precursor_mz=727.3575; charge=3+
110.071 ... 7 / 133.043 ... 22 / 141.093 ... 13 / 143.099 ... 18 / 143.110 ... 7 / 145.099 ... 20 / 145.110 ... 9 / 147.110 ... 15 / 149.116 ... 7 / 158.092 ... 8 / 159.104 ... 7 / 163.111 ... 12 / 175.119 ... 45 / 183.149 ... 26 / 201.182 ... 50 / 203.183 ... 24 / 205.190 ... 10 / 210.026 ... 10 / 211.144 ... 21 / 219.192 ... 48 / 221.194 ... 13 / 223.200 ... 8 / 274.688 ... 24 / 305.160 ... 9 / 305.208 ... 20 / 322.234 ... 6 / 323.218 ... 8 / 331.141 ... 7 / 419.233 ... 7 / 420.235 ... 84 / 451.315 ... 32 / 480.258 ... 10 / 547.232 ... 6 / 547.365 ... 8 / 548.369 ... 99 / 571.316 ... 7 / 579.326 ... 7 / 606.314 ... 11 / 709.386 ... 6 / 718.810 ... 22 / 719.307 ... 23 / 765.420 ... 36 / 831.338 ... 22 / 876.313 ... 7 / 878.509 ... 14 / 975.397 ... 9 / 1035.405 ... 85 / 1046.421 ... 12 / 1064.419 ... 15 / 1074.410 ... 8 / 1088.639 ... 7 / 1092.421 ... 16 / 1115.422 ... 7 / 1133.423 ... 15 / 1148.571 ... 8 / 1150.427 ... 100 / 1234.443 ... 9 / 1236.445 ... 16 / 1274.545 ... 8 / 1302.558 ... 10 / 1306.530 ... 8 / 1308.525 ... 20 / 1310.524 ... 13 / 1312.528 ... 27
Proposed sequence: IRDGNC[+57.0215]DC[+57.0215]TPLLGC[+57.0215]PK[+304.2054]
ID confidence: 85%
Formula: C82[13C]7H150N27[15N]O29S3
Intensity explained: 25%
Protein: Kazal-type proteinase inhibitor (Q673H2)
Protein positions: 163-178
Neutral mass: 2179.051 Da
Peaks accounted for:
ion	m/z
imm(C(cam))	133.043
y2(2+)	274.688
LGC[+57.0215] internal	331.141
y1	451.315
y2	548.369
y4	765.420
b7	831.338
y5	878.509
a9	1064.419
b9-18	1074.410
y7	1088.639
b9	1092.421
b11	1302.558

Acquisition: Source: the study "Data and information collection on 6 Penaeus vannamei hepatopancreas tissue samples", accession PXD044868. In terms of species, the sample is from Penaeus vannamei. Sample conditions: material: hepatopancreas; treatment: white spot syndrome virus infection; time: 12 h post infection. Digested with trypsin. The instrument used was Q Exactive HF.